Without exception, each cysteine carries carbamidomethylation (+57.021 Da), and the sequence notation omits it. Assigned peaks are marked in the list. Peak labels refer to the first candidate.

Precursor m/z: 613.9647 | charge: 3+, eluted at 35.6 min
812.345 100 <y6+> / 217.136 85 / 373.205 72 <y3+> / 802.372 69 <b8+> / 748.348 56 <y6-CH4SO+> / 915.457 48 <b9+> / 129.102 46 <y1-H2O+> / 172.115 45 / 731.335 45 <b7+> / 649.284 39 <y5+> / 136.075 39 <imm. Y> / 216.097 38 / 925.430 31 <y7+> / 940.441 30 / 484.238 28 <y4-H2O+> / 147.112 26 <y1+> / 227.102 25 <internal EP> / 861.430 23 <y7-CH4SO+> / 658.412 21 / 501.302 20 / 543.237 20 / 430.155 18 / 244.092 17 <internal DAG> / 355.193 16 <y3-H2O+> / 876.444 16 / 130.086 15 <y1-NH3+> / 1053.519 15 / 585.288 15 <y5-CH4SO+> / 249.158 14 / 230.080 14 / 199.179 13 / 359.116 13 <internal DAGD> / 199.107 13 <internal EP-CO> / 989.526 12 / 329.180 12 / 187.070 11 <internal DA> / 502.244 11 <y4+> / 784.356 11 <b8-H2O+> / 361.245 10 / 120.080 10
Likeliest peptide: KMIDAGDALIYM(+15.99)EPEK - 99%
Modifications: oxidation on M12 | Elemental formula: C80H130N18O27S2 | Monoisotopic mass: 1838.8794 Da | Error: -3.9 ppm | Matched intensity: 66% | Bond coverage: 8 of 15 | Protein match: Leucine--tRNA ligase, cytoplasmic (LARS1, Q9P2J5) | Location: 497-512 | Residues whose order the peaks leave open: K1-D7, P14-E15

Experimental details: The sample under study is from Homo sapiens. Digested with trypsin. How were the ions fragmented? By HCD.